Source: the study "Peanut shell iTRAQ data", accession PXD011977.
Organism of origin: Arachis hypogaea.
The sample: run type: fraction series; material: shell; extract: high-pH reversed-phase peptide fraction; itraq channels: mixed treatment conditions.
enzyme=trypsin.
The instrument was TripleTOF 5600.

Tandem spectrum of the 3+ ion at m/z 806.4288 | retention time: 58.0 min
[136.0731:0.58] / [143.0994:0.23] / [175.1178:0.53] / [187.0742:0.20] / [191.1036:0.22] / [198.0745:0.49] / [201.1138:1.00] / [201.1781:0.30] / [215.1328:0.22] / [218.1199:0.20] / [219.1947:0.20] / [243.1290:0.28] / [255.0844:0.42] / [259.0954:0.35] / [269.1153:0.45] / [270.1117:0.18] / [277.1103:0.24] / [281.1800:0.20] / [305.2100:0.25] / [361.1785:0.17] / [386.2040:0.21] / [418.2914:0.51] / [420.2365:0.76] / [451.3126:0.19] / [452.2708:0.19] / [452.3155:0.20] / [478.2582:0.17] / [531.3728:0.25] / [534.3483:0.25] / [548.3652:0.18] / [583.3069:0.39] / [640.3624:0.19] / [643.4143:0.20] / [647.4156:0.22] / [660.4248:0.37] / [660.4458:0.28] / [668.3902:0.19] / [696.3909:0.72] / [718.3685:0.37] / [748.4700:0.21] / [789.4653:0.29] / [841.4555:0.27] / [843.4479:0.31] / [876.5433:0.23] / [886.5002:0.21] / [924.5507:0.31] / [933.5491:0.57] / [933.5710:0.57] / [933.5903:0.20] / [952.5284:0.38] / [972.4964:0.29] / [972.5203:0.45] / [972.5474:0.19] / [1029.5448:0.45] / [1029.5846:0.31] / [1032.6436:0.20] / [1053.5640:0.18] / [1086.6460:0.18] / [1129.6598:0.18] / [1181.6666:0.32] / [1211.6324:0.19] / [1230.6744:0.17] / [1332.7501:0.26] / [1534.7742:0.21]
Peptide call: [+304.2054]-DYIFELGENVGQTIIFVR
ID confidence: high, 99%
Calculated monoisotopic mass: 2416.2945 Da; Matched intensity: 30%; Bond coverage: 12 of 17; Observed mass: 2416.265 Da; Residues the ladder does not order: G7-V10, I15-V17
Matched peaks:
[136.0731:0.58] "imm. Y" / [143.0994:0.23] "?" / [175.1178:0.53] "y1+" / [187.0742:0.20] "?" / [191.1036:0.22] "?" / [198.0745:0.49] "?" / [201.1138:1.00] "?" / [201.1781:0.30] "?" / [215.1328:0.22] "?" / [218.1199:0.20] "?" / [219.1947:0.20] "?" / [243.1290:0.28] "?" / [255.0844:0.42] "?" / [259.0954:0.35] "?" / [269.1153:0.45] "?" / [270.1117:0.18] "?" / [277.1103:0.24] "?" / [281.1800:0.20] "?" / [305.2100:0.25] "cleaved tag" / [361.1785:0.17] "?" / [386.2040:0.21] "internal VGQT" / [418.2914:0.51] "?" / [420.2365:0.76] "b1+" / [451.3126:0.19] "?" / [452.2708:0.19] "?" / [452.3155:0.20] "?" / [478.2582:0.17] "?" / [531.3728:0.25] "?" / [534.3483:0.25] "y4+" / [548.3652:0.18] "?" / [583.3069:0.39] "b2+" / [640.3624:0.19] "?" / [643.4143:0.20] "?" / [647.4156:0.22] "y5+" / [660.4248:0.37] "?" / [660.4458:0.28] "?" / [668.3902:0.19] "a3+" / [696.3909:0.72] "b3+" / [718.3685:0.37] "?" / [748.4700:0.21] "y6+" / [789.4653:0.29] "?" / [841.4555:0.27] "?" / [843.4479:0.31] "b4+" / [876.5433:0.23] "y7+" / [886.5002:0.21] "?" / [924.5507:0.31] "?" / [933.5491:0.57] "y8+" / [933.5710:0.57] "?" / [933.5903:0.20] "?" / [952.5284:0.38] "?" / [972.4964:0.29] "b5+" / [972.5203:0.45] "?" / [972.5474:0.19] "?" / [1029.5448:0.45] "?" / [1029.5846:0.31] "?" / [1032.6436:0.20] "?" / [1053.5640:0.18] "?" / [1086.6460:0.18] "?" / [1129.6598:0.18] "?" / [1181.6666:0.32] "?" / [1211.6324:0.19] "?" / [1230.6744:0.17] "?" / [1332.7501:0.26] "y12+" / [1534.7742:0.21] "?"